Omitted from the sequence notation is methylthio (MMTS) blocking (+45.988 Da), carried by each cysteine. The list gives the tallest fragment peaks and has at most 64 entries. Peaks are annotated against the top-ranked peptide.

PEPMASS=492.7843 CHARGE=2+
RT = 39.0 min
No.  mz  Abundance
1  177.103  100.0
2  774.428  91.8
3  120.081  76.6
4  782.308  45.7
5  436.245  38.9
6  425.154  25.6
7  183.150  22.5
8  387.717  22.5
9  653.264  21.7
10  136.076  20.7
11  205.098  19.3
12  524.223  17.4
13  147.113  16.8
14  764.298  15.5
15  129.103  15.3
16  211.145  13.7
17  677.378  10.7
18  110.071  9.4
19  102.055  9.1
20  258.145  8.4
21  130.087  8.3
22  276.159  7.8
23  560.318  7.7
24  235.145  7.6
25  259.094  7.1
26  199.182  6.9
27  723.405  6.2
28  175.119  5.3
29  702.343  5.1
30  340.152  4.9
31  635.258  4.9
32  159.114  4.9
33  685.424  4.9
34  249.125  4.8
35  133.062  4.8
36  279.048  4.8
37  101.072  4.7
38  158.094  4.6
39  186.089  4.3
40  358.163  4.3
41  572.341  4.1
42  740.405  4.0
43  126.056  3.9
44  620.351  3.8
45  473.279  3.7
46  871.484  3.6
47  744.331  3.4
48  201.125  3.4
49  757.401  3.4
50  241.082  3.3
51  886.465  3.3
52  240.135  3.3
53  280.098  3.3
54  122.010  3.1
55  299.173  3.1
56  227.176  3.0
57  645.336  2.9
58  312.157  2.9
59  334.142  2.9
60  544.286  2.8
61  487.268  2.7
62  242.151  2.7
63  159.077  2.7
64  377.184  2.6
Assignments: 175.119 is y1+, 473.279 is y4+, 620.351 is y5+, 677.378 is y6+, 774.428 is y7+, 387.717 is y7++, 871.484 is y8+, 436.245 is y8++, 211.145 is b2+, 158.094 is y1-NH3+, 757.401 is y7-NH3+, 183.150 is a2+, 299.173 is INA internal, 120.081 is Imm-F
Candidate: LPPGFINAR
Confidence: 0.99
Modifications: none
Formula: C46H73N13O11
Error: -1.2 ppm
Share of listed intensity explained: 38%
Protein match: Small ribosomal subunit protein uS14m (MRP2, P10663)
Protein's organism: Saccharomyces cerevisiae
Precursor neutral mass: 983.554 Da
Order not fixed by the main ion series: I6-A8
Apparently also in the isolation window: GFEEVCEK (2+, m/z 493.70): 147.113 is y1+, 205.098 is b2+, 276.159 is y2+, 334.142 is b3+, 425.154 is y3+, 524.223 is y4+, 653.264 is y5+, 782.308 is y6+

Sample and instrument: The sample was sourced from Saccharomyces cerevisiae. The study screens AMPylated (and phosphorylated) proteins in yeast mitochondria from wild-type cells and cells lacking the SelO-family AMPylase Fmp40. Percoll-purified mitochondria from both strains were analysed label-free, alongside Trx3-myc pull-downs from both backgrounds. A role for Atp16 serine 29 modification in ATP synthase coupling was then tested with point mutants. The sample: material: mitochondria; method: Orbitrap Exploris 480, DDA positive mode. Digest: trypsin.